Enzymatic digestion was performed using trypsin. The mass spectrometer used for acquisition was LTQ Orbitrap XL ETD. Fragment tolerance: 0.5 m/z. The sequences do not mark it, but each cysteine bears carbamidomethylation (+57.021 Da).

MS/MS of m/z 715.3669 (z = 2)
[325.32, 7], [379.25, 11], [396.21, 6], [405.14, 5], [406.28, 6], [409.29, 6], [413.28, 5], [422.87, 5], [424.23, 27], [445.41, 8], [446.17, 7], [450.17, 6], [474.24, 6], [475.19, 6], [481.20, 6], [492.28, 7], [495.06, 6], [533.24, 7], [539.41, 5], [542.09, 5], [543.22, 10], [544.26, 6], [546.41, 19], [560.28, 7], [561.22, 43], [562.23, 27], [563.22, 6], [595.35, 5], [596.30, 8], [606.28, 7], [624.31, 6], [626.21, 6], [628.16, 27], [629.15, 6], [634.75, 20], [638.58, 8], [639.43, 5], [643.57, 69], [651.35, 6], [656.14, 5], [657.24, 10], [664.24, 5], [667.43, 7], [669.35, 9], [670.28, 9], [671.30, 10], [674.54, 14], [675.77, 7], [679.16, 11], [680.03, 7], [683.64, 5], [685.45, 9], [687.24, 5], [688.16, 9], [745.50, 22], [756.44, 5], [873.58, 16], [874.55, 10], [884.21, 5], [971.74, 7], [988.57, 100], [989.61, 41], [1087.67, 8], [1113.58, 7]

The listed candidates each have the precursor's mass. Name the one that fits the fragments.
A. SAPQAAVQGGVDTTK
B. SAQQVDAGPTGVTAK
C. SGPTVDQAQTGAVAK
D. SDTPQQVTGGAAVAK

Answer: C

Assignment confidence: high, 99%
What each peak is:
988.57  y10
643.57  y13++
989.61  y10 isotope
424.23  b5-H2O
745.50  y8
546.41  y6
873.58  y9
674.54  y7
874.55  y9 isotope
685.45  b7
445.41  y5
1087.67  y11
667.43  b7-H2O
325.32  b4-H2O
1113.58  b12
756.44  b8
539.41  b6-H2O